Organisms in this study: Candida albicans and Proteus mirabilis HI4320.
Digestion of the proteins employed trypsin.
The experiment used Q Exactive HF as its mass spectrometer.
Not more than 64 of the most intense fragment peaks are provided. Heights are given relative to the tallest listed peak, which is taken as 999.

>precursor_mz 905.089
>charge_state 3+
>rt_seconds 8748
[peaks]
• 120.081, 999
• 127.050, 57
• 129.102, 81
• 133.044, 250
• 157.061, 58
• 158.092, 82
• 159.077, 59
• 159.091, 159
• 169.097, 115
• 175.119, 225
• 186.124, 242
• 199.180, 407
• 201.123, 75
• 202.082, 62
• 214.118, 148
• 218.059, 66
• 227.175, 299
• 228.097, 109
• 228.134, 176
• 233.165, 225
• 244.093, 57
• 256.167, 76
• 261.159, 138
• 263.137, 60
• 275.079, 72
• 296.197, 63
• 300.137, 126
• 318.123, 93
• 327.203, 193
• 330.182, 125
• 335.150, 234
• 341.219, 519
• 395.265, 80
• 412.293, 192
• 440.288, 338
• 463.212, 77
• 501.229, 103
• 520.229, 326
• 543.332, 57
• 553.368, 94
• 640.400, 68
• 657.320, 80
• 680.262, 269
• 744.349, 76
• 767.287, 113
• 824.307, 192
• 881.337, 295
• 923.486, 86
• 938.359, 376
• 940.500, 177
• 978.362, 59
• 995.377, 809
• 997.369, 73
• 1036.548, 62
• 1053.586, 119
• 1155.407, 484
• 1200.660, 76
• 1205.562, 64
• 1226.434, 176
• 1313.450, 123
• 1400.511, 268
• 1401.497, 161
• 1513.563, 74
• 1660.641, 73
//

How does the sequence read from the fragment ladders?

In neutral form, the 3+ precursor at m/z 905.089 has a mass of 2712.245 Da.

With water plus a proton (19.018) as the starting point, the y ladder from the C-terminus reads:
y1 175.119: +156.101 = R
y2 335.150: +160.031 = C(+57.02)
y3 463.212: +128.062 = Q
y4 520.229: +57.017 = G
y5 680.262: +160.033 = C(+57.02)
y6 767.287: +87.025 = S
y7 824.307: +57.020 = G
y8 881.337: +57.030 = G
y9 938.359: +57.022 = G
y10 995.377: +57.018 = G
y11 1155.407: +160.030 = C(+57.02)
y12 1226.434: +71.027 = A
y14 1400.511: +174.077 = a gap consistent with S + S
MH+ exceeds the last y ion by 1312.74, corresponding to an unassigned stretch

b series read N-terminus first; origin at a proton (1.007):
b2 227.175: +226.168 = a gap consistent with L/I + L/I
b3 341.219: +114.044 = N
b4 440.288: +99.069 = V
b5 553.368: +113.080 = L/I
b6 640.400: +87.032 = S
b(n) 940.500: +300.100 = an unassigned stretch
b(n) 1053.586: +113.086 = L/I
b(n) 1200.660: +147.074 = F

Joining the ladders at b 1200.660 and y 1400.511: 113.09 = L/I

Putting the steps together: (226.168 Da)NVLS(300.100 Da)LFL(174.077 Da)AC(cam)GGGGSC(cam)GQC(cam)R. This is not a full sequence. I and L are not distinguished.

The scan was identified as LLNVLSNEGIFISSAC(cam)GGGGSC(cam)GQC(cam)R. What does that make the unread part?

- LL: calculated 226.168, observed 226.168
- NEG: calculated 300.107, observed 300.100
- SS: calculated 174.064, observed 174.077
Whole peptide: calculated 2712.242 Da, measured 2712.245.

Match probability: 0.99
Fragment ions: 175.119 -> y1+, 335.150 -> y2+, 463.212 -> y3+, 520.229 -> y4+, 680.262 -> y5+, 767.287 -> y6+, 824.307 -> y7+, 881.337 -> y8+, 938.359 -> y9+, 995.377 -> y10+, 1155.407 -> y11+, 1226.434 -> y12+, 1400.511 -> y14+, 1660.641 -> y16+, 227.175 -> b2+, 341.219 -> b3+, 440.288 -> b4+, 553.368 -> b5+, 640.400 -> b6+, 940.500 -> b9+, 1053.586 -> b10+, 1200.660 -> b11+, 158.092 -> y1-NH3+, 318.123 -> y2-NH3+, 978.362 -> y10-NH3+, 923.486 -> b9-NH3+, 1036.548 -> b10-NH3+, 199.180 -> a2+, 412.293 -> a4+, 159.077 -> internal SA, 186.124 -> internal NV-CO, 201.123 -> internal LS, 202.082 -> internal SN, 214.118 -> internal NV, 218.059 -> internal C(cam)G, 228.134 -> internal LN, 233.165 -> internal IF-CO, 244.093 -> internal NE, 261.159 -> internal IF, 275.079 -> internal C(cam)GG, 327.203 -> internal LNV, 120.081 -> imm. F, 133.044 -> imm. C(cam)